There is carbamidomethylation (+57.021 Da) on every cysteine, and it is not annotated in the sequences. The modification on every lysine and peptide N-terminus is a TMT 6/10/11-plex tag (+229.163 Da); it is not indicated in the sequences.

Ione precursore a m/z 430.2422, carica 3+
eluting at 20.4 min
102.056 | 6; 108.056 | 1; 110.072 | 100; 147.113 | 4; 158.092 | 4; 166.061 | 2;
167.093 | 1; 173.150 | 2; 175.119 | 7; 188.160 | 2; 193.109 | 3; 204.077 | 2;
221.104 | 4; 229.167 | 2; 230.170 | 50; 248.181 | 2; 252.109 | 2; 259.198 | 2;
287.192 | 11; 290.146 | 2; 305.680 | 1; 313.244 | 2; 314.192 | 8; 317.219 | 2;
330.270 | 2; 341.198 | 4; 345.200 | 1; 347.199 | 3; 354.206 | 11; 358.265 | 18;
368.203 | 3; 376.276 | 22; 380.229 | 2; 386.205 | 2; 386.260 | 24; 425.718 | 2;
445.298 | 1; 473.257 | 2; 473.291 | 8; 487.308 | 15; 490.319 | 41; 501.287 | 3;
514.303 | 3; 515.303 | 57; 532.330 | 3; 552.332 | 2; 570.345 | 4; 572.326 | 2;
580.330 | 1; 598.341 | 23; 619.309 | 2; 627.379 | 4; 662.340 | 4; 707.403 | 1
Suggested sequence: GVEM[+15.9949]HNK - 0.99
Mods: oxidation on M4
Error: +2.8 ppm
Protein's organism: Mus musculus
Precursor neutral mass: 1287.705 Da
Order taken from the database: none
Ions assigned: immonium E (102.056); immonium H (110.072); cleaved tag (230.170); int. HN (252.109); a1+ (259.198); b1+ (287.192); y3-NH3++ (305.680); y3++ (314.192); a2+ (358.265); y1+ (376.276); b2+ (386.260); y2-NH3+ (473.291); a3+ (487.308); y2+ (490.319); b3+ (515.303); b4-CH4SO+ (598.341); y3+ (627.379); b4+ (662.340)

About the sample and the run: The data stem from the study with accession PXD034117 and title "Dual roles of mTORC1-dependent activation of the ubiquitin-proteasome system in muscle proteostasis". The sample originates from Mus musculus. Recorded for this sample: material: skeletal muscle. The peptides come from proteins digested with trypsin. Measured on Q Exactive HF.